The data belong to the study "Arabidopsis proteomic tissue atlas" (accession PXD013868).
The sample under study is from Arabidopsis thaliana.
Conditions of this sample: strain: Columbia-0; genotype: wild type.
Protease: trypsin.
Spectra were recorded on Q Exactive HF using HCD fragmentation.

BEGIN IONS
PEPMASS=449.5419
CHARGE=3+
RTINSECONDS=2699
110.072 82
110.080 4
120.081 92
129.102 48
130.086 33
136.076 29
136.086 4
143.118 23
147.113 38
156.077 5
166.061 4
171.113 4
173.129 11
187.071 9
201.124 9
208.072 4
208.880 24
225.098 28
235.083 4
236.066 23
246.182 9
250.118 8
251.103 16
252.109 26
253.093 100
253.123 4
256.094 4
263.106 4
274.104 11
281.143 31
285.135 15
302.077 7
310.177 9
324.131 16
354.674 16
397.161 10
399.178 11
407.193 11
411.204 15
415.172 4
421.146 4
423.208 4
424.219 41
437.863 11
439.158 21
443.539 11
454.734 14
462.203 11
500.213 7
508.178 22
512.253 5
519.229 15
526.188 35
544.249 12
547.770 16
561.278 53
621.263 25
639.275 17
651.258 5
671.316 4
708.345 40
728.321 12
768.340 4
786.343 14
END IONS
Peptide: DHADSLFHNYK (confidence 99%)
Modifications: none | Molecular formula: C60H83N17O19 | Monoisotopic mass: 1345.6051 Da | Precursor error: -0.9 ppm | Bonds covered: 10 of 10 | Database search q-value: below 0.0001 | From protein: Digalactosyldiacylglycerol synthase 2, chloroplastic (DGD2, Q8W1S1) | Species: Arabidopsis thaliana
Ion assignments: 110.072 -> Imm-H; 120.081 -> Imm-F; 129.102 -> y1-H2O; 130.086 -> y1-NH3; 136.076 -> Imm-Y; 147.113 -> y1; 173.129 -> int(SL-CO); 187.071 -> int(AD); 201.124 -> int(SL); 225.098 -> a2; 235.083 -> b2-H2O; 252.109 -> int(HN); 253.093 -> b2; 256.094 -> int(ADS-H2O); 274.104 -> int(ADS); 281.143 -> y4^2; 285.135 -> int(FH); 310.177 -> y2; 324.131 -> b3; 354.674 -> y5^2; 399.178 -> int(FHN); 407.193 -> y3-NH3; 411.204 -> y10^3; 415.172 -> int(HNY); 421.146 -> b4-H2O; 424.219 -> y3; 439.158 -> b4; 443.539 -> p-H2O^3; 454.734 -> y7^2; 462.203 -> b8^2; 508.178 -> b5-H2O; 512.253 -> y8^2; 519.229 -> b9^2; 526.188 -> b5; 544.249 -> y4-NH3; 547.770 -> y9^2; 561.278 -> y4; 621.263 -> b6-H2O; 639.275 -> b6; 708.345 -> y5; 768.340 -> b7-H2O; 786.343 -> b7